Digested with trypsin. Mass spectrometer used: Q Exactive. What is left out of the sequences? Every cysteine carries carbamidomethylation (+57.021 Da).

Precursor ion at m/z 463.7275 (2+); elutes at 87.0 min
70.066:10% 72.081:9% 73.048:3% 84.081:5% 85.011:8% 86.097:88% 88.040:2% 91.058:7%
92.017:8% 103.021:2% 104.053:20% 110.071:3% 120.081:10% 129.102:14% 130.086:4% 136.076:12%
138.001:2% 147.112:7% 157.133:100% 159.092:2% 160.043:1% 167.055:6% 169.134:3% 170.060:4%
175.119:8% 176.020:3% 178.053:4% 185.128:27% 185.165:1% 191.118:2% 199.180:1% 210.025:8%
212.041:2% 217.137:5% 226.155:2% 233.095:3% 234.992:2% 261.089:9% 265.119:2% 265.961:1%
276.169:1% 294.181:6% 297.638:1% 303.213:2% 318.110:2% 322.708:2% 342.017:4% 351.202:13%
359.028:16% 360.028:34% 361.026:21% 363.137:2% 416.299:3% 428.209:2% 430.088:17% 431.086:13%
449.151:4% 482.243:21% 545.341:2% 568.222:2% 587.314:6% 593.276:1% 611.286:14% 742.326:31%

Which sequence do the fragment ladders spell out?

The neutral mass is 925.440 Da for the 2+ precursor at m/z 463.7275.

y-ion ladder, read starting at the C-terminus, from H2O plus a proton (19.018):
y1 147.112: +128.094 = K
y2 294.181: +147.069 = F
y3 351.202: +57.021 = G
y4 482.243: +131.041 = M
y5 611.286: +129.043 = E
y6 742.326: +131.040 = M
From the final y ion to the whole peptide (MH+): 184.12 = a gap that may be A + L/I (this step gives no order)

So far the sequence reads [184.12]MEMGFK, with masses in place of the unread parts.

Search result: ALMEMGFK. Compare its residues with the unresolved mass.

- AL: calculated 184.121, observed 184.12
Its calculated mass is 925.440 Da, and the precursor gives 925.440.

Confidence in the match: 99%
Fragment ions: 157.133 a(2)+, 86.097 Imm-L/I, 742.326 y(6)+, 185.128 b(2)+, 482.243 y(4)+, 104.053 Imm-M, 129.102 y(1)-H2O+, 611.286 y(5)+, 351.202 y(3)+, 120.081 Imm-F, 261.089 ME internal, 147.112 y(1)+, 294.181 y(2)+, 84.081 Imm-K-NH3, 130.086 y(1)-NH3+, 449.151 MEMG internal, 233.095 ME-CO internal, 428.209 y(7)++, 318.110 EMG internal, 276.169 y(2)-H2O+, 593.276 y(5)-H2O+